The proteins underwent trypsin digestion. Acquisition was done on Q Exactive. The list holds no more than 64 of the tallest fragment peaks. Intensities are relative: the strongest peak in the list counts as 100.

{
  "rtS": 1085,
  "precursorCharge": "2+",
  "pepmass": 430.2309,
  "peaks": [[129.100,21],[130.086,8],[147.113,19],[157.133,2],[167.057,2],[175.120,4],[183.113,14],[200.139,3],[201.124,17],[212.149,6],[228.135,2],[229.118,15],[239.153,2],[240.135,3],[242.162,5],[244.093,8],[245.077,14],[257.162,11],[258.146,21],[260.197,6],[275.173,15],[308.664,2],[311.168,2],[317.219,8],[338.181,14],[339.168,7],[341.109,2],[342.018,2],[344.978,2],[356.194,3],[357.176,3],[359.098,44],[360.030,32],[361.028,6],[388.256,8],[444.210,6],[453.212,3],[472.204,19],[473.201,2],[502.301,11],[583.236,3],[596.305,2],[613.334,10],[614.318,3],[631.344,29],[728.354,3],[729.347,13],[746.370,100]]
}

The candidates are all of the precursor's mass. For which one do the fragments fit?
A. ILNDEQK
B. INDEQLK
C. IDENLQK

IDENLQK, listed as C.

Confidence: 0.99
Peak labels: [(130.086, "y1-NH3"), (147.113, "y1"), (200.139, "int(NL-CO)"), (201.124, "a2"), (228.135, "int(NL)"), (229.118, "b2"), (244.093, "int(EN)"), (245.077, "int(DE)"), (257.162, "y2-H2O"), (258.146, "y2-NH3"), (275.173, "y2"), (339.168, "int(ENL-H2O)"), (356.194, "int(NLQ)"), (357.176, "int(ENL)"), (388.256, "y3"), (444.210, "a4"), (472.204, "b4"), (502.301, "y4"), (613.334, "y5-H2O"), (614.318, "y5-NH3"), (631.344, "y5"), (728.354, "y6-H2O"), (729.347, "y6-NH3"), (746.370, "y6")]